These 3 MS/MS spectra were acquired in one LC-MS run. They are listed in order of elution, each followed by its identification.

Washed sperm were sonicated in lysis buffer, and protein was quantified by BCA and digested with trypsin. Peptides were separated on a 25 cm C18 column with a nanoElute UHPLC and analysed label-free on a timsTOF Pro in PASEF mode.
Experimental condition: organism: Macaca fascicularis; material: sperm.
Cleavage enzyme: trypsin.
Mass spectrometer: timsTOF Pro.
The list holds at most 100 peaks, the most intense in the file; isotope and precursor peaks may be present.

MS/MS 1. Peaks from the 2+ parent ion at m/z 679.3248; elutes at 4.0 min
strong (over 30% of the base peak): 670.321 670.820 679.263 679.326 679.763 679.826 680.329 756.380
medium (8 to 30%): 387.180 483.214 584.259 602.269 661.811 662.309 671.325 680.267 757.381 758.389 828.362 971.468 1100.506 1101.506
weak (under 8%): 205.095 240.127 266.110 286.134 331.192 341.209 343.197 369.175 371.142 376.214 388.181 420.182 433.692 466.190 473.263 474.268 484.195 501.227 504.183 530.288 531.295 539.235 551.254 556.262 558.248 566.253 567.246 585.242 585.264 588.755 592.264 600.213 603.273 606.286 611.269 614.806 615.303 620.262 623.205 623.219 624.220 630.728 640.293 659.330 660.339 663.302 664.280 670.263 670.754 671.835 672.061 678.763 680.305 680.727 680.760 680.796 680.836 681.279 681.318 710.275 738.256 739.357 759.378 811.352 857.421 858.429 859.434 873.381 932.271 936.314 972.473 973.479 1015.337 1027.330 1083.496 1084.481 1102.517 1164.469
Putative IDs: {"EKENTPEGPTQK": 0.99}
Formula: C56H92N16O23; Order not fixed by the main ion series: Q11-K12
Fragment ions: b3-H2O = 369.175, y3 = 376.214, b3 = 387.180, b3 isotope = 388.181, y4 = 473.263, b4-H2O = 483.214, b4-NH3 = 484.195, b4 = 501.227, y5 = 530.288, y5 isotope = 531.295, b5-H2O = 584.259, b5-NH3 = 585.242, b5-H2O isotope = 585.264, b5 = 602.269, b5 isotope = 603.273, y11-NH3²⁺ = 606.286, y11²⁺ = 614.806, y11²⁺ isotope = 615.303, y6 = 659.330, y6 isotope = 660.339, precursor-H2O²⁺ = 670.321, precursor-NH3²⁺ = 670.820, precursor-NH3²⁺ isotope = 671.325, precursor²⁺ = 679.326, precursor²⁺ isotope = 679.826, precursor²⁺ 2nd isotope = 680.329, b6-H2O = 681.318, y7-NH3 = 739.357, y7 = 756.380, y7 isotope = 757.381, y7 2nd isotope = 758.389, b7-NH3 = 811.352, b7 = 828.362, y8 = 857.421, y8 isotope = 858.429, y8 2nd isotope = 859.434, y9 = 971.468, y9 isotope = 972.473, y9 2nd isotope = 973.479, b10 = 1083.496, y10 = 1100.506, y10 isotope = 1101.506, y10 2nd isotope = 1102.517

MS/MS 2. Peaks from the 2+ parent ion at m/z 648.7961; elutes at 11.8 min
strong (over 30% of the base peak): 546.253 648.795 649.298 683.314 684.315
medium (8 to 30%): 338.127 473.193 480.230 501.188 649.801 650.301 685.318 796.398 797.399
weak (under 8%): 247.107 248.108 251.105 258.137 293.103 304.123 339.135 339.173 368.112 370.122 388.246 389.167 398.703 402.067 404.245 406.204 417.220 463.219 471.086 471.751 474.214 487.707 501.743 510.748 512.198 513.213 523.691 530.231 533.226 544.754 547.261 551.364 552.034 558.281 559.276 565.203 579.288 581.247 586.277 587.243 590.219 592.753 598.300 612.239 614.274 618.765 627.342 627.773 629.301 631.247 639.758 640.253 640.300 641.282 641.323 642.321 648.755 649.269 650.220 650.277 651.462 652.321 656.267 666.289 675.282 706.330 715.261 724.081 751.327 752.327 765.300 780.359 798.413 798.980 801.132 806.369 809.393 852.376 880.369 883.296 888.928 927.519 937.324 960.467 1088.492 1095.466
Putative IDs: {"[Gln->pyro-Glu]-QPEYIHEQNR": 0.99}
Formula: C56H81N17O19; Order not fixed by the main ion series: Q1-P2, Q8-R10
Fragment ions: b3 = 338.127, y6²⁺ = 398.703, y3 = 417.220, a4 = 473.193, y7²⁺ = 480.230, b4 = 501.188, y8²⁺ = 544.754, y4 = 546.253, y4 isotope = 547.261, a5 = 586.277, b5 = 614.274, PEYIH internal = 640.300, precursor²⁺ = 648.795, precursor²⁺ isotope = 649.298, precursor²⁺ 2nd isotope = 649.801, precursor²⁺ 3rd isotope = 650.301, y5-NH3 = 666.289, y5 = 683.314, y5 isotope = 684.315, y5 2nd isotope = 685.318, b6 = 751.327, y6 = 796.398, y6 isotope = 797.399, a7 = 852.376, b7 = 880.369, y8 = 1088.492

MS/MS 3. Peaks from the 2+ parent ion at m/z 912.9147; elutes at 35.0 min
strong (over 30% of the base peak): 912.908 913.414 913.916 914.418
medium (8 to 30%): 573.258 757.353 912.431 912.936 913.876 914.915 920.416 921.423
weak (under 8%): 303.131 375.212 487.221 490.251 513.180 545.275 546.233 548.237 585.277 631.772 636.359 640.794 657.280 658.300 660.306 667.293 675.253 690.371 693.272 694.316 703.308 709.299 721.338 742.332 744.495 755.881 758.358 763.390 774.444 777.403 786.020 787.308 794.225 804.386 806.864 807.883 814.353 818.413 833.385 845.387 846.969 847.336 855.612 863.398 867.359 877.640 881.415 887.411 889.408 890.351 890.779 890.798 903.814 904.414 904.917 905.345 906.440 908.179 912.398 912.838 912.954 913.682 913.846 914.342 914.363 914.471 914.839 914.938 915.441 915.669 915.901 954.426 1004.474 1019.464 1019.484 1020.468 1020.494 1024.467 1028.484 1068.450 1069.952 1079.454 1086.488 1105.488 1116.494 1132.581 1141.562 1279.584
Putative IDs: {"TSEDIM[Oxidation]LVYPAGDQNR": 0.90}
Formula: C76H121N21O29S; Order not fixed by the main ion series: T1-I5, A11-R16
Fragment ions: b5 = 546.233, y6 = 660.306, b6 = 693.272, y7 = 757.353, y7 isotope = 758.358, b8-H2O = 887.411, precursor-NH3²⁺ = 904.414, precursor-NH3²⁺ isotope = 904.917, y8 = 920.416, y8 isotope = 921.423, y9 = 1019.484, y9 isotope = 1020.494